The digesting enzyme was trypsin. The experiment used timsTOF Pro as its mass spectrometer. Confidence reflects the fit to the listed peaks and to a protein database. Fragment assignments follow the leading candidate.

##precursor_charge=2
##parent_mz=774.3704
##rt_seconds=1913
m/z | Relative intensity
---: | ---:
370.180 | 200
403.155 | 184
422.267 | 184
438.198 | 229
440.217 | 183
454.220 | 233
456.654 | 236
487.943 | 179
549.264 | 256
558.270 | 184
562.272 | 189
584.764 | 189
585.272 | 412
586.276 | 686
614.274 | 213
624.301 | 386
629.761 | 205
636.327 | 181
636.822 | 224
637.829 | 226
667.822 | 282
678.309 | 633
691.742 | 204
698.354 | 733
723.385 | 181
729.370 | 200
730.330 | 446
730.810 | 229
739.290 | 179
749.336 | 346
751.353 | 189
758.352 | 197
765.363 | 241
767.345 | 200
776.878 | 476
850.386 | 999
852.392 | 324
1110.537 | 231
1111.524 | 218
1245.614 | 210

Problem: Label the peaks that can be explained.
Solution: 549.264 = y4; 678.309 = y5; 749.336 = y6; 850.386 = y7; 1110.537 = y9; 624.301 = y10++; 667.822 = y11++; 585.272 = b5; 698.354 = b6; 765.363 = precursor-H2O++

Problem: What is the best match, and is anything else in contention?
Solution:
1. VNSHFITAEEC(+57.02)LK, 99%

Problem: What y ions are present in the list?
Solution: y4, y5, y6, y7, y9, y10 and y11.

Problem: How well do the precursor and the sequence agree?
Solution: By calculation the m/z is 774.3798, which means an error of -12.1 ppm.

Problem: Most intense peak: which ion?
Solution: m/z 850.386, ion y7, the last 7 residues (TAEECLK), charge 1+.

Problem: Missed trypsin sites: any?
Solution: There are none.